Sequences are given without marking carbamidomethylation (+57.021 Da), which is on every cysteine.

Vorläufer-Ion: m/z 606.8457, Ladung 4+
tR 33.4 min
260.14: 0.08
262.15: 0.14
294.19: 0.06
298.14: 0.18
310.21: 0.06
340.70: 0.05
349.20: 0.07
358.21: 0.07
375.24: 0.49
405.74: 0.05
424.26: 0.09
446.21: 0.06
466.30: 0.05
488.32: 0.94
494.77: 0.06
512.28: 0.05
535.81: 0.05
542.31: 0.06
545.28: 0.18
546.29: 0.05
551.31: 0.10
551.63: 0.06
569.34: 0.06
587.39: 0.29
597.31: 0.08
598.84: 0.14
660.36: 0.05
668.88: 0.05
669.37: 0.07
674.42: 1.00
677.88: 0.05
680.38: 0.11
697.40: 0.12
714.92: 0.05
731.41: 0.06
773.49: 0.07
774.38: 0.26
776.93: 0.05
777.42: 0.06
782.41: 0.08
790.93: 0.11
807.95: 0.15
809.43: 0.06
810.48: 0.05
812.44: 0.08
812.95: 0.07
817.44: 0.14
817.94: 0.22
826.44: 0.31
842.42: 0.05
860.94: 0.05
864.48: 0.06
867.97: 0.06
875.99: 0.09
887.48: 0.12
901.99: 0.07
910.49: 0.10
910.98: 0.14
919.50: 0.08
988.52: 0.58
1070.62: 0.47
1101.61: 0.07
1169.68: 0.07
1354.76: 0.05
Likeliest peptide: QKAIQQLGEMKVPEAVSVLLSR
Assignment confidence: 99%
Alternatives: n/a
Formula: C106H186N30O32S; Precursor error: -1.4 ppm; Explained intensity: 70%; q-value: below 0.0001; From protein: Conserved domain protein (MXAN_3291, Q1D783); Protein positions: 34-55; Organism: Myxococcus xanthus; Residues the ladder does not order: Q1-Q5, G8-E9, M10-K11, P13-E14, S21-R22
Peak identities: 262.15 y2; 375.24 y3; 488.32 y4; 587.39 y5; 674.42 y6; 773.49 y7; 1070.62 y10; 535.81 y10^2; 1169.68 y11; 714.92 y13^2; 807.95 y15^2; 864.48 y16^2; 569.34 b5; 697.40 b6; 349.20 b6^2; 810.48 b7; 405.74 b7^2; 1354.76 b12; 677.88 b12^2; 790.93 b14^2; 826.44 b15^2; 875.99 b16^2; 919.50 b17^2; 358.21 y3-17; 424.26 b4-17; 680.38 b6-17; 340.70 b6-17^2; 668.88 b12-18^2; 669.37 b12-17^2; 782.41 b14-17^2; 817.44 b15-18^2; 817.94 b15-17^2; 910.49 b17-18^2; 910.98 b17-17^2; 260.14 int(MK); 298.14 int(PEA); 446.21 int(GEMK)

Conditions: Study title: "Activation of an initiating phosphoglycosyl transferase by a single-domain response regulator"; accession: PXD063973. The biological material was derived from Myxococcus xanthus DK 1622. Sample details: strain: DK1622 background; material: cells. The proteins were cleaved with trypsin. Instrument = Orbitrap Exploris 480; fragmentation = HCD.